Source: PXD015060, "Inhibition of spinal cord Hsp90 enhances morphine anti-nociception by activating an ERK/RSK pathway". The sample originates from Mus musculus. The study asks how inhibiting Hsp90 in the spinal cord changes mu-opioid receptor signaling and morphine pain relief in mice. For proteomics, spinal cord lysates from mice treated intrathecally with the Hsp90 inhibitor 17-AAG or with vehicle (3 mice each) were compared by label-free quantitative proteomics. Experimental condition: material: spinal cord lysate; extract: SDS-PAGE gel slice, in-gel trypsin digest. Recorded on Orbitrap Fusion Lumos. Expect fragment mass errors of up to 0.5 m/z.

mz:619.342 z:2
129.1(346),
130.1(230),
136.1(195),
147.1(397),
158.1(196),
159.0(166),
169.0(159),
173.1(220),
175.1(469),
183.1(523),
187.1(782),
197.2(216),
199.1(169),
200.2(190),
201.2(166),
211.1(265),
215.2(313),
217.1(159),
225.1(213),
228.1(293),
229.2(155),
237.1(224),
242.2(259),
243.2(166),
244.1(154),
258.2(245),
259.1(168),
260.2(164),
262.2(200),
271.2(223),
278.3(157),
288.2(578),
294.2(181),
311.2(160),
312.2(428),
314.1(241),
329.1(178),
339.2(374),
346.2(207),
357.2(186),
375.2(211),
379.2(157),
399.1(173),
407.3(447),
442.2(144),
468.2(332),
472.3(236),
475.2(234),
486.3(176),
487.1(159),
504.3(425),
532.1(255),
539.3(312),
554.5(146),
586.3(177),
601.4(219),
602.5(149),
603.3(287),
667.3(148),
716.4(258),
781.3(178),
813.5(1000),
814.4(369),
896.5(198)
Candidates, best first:
1. [Ammonia-loss]-QLSLPLQEAQK: 0.99
Modifications: ammonia loss on the N-terminus | Elemental formula: C55H92N14O18 | Calculated mass: 1236.6714 Da | Matched intensity: 32% | Species: Mus musculus | Precursor neutral mass: 1236.669 Da | Order taken from the database: Q1-L2, A9-Q10
Peaks accounted for: y7 at 813.5, y7++ at 407.3, b3 at 312.2, b5-H2O at 504.3, y1 at 147.1, y7 M+1 at 814.4, y1-H2O at 129.1, y5 at 603.3, y6 at 716.4, y4 at 475.2, a2 at 197.2, b2 at 225.1, y3 at 346.2, b3-H2O at 294.2, y3-NH3 at 329.1, y5-NH3 at 586.3